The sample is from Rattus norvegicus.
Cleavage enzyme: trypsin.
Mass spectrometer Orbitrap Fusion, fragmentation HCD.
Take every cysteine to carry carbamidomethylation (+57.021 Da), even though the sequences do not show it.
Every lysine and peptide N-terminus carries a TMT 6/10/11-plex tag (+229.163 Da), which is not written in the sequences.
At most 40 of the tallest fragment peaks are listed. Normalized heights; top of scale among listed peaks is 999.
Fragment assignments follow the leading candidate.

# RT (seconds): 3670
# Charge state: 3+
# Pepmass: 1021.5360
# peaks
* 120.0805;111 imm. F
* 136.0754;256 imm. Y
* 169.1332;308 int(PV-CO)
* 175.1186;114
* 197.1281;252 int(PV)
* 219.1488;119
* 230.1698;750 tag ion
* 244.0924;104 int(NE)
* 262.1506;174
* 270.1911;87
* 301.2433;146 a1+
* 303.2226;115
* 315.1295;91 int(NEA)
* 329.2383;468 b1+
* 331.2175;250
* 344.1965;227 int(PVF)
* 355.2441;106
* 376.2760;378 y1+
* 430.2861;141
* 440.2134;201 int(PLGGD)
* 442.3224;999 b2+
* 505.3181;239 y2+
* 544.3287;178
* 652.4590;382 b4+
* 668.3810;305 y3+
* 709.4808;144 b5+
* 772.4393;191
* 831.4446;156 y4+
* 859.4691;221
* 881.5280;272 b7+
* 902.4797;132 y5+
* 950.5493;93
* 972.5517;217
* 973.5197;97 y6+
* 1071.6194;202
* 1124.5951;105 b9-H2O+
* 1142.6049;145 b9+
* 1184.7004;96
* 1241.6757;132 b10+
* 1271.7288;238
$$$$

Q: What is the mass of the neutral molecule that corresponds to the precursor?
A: First m/z − 1.00728, then × 3: 3061.586 Da.

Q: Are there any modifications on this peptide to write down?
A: None to report.

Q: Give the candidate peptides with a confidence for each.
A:
1. VIPLGGDCTVYPVFVNEAAYYEK: 0.99

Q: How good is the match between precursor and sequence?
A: m/z calculated: 1021.5365. Resulting error: -0.5 ppm.

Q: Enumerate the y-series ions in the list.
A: y1, y2, y3, y4, y5 and y6.

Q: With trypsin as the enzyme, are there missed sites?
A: Missed cleavages: none.